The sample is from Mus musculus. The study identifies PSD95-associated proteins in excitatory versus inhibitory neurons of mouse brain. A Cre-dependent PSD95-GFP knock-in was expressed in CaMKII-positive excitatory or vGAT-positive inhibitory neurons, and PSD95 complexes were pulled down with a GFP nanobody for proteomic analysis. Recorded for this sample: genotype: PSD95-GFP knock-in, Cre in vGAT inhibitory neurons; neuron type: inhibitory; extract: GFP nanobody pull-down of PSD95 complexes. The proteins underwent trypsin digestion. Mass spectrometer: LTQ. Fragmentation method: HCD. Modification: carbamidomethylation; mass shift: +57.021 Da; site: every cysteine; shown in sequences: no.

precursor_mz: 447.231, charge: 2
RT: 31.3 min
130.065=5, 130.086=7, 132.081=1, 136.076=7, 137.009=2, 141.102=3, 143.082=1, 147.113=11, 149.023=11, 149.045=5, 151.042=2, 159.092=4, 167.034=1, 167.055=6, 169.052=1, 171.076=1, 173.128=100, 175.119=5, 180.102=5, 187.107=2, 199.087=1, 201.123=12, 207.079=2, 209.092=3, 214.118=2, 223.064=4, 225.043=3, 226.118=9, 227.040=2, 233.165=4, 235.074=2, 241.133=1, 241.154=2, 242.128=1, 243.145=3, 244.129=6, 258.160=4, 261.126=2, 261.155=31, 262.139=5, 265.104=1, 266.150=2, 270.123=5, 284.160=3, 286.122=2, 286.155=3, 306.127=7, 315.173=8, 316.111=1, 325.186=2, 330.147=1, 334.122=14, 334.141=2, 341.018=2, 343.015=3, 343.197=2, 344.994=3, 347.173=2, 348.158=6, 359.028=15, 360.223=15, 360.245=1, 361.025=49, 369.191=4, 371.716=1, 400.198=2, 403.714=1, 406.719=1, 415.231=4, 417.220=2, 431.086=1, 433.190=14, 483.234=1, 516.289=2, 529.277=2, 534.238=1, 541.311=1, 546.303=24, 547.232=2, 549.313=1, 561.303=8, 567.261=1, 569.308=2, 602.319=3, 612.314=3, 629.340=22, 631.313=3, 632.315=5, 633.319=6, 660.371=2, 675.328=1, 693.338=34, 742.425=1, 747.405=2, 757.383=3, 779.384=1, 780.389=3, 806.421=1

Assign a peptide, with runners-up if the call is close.
SLM[Oxidation]WVNK
Reliability: 99%
Lower-ranked matches: none

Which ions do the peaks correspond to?
a2	173.128
y5	693.338
y2	261.155
y4	546.303
y5-CH4SO	629.340
y3	360.223
int M[Oxidation]WV	433.190
int M[Oxidation]W	334.122
b2	201.123
y1	147.113
y5-CH4SO 2+	315.173
y1-NH3	130.086
int M[Oxidation]W-CO	306.127
y2-NH3	244.129
b3	348.158
immonium W	159.092
p-CH4SO 2+	415.231
int WV-CO	258.160
y2-H2O	243.145
int WV	286.155
b3-CH4SO	284.160
int WVN	400.198
b5-CH4SO	569.308
y4-NH3	529.277
int LM[Oxidation]	261.126
int M[Oxidation]WVN	547.232
y3-NH3	343.197
y5 2+	347.173
int VN	214.118
y6 2+	403.714
b4	534.238
y6	806.421
y6-CH4SO	742.425
b3-H2O	330.147
y6-CH4SO 2+	371.716

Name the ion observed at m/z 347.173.
Assignment for m/z 347.173: y5 2+, i.e. the last 5 residues (MWVNK), charge 2+.

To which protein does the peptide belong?
CB1 cannabinoid receptor-interacting protein 1 (Cnrip1, Q5M8N0), residues 154 to 160.

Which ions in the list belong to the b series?
b2, b3 and b4.